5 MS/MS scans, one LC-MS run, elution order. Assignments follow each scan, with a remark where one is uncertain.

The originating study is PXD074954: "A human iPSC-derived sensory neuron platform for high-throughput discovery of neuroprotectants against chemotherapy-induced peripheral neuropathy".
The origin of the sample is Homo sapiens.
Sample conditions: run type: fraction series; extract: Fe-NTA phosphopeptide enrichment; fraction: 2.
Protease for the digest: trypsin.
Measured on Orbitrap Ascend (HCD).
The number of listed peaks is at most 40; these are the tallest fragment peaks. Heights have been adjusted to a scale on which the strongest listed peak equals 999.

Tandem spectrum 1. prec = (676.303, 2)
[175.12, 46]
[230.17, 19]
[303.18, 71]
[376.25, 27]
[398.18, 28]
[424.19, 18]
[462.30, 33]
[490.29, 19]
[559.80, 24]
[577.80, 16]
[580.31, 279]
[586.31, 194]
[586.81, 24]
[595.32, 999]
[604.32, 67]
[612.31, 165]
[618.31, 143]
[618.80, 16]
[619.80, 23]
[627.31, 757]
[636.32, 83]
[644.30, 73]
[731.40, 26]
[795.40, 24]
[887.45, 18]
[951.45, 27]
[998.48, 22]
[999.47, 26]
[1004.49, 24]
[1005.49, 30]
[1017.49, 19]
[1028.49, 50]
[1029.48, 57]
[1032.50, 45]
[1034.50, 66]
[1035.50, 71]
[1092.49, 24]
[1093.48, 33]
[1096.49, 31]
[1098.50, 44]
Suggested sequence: [TMTpro]-ANM[Oxidation]ASSS[Phospho]QR
Confidence: 0.55
Close rivals: [TMTpro]-ANM[Oxidation]ASS[Phospho]SQR (0.40)
Source protein: Centrin-2 (CETN2, P41208) | Position in protein: 8-16
Matched peaks for the leading candidate:
- y1, 175.12
- y2, 303.18
- b1, 376.25
- a2, 462.30
- b2, 490.29
- p-H3PO4²⁺, 627.31
- p-CH4SO²⁺, 644.30
- b5-CH4SO, 731.40
- b5, 795.40
- b7-H3PO4, 951.45

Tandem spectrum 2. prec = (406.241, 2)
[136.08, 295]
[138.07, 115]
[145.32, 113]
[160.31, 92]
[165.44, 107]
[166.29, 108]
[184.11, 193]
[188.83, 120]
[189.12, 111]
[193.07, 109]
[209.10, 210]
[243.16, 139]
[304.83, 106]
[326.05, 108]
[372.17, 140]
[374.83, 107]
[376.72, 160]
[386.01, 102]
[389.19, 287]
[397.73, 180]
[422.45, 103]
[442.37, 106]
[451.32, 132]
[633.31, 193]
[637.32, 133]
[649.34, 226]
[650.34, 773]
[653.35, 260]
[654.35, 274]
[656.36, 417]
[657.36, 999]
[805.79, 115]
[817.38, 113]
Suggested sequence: no reliable match

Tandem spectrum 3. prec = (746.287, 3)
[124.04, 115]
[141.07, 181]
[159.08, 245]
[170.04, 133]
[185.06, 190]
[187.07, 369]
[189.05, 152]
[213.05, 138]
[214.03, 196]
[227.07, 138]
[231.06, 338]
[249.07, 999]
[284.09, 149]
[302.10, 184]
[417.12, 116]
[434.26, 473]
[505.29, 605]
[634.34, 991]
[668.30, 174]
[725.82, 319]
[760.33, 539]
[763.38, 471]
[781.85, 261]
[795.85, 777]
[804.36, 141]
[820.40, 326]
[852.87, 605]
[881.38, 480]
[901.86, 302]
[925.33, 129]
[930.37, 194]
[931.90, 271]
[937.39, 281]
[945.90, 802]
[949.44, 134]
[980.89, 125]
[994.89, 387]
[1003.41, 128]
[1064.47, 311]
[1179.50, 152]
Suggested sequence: none found

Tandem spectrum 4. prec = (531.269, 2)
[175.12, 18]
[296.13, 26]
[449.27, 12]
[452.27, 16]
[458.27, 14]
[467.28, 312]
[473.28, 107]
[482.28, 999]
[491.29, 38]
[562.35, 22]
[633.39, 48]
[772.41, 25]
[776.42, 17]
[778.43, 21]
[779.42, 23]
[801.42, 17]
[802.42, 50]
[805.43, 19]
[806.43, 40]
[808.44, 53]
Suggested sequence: [TMTpro]-GSIASS[Phospho]R
Confidence: 0.45
Close rivals: [TMTpro]-GSLASS[Phospho]R (0.05); none of these (0.50)
Matched peaks for the leading candidate:
- y1, 175.12
- b2, 449.27
- p-H3PO4²⁺, 482.28
- b3, 562.35
- b4, 633.39

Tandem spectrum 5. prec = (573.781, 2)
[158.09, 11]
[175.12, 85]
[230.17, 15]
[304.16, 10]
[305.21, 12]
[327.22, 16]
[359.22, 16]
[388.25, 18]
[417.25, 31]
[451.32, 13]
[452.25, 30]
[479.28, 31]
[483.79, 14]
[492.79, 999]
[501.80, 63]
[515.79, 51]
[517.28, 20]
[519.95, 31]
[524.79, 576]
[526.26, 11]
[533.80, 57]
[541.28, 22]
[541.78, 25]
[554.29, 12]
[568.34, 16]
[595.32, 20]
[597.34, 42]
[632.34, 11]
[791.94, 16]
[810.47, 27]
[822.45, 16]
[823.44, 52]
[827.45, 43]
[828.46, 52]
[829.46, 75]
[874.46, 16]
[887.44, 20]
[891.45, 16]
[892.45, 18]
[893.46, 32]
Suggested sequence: unassigned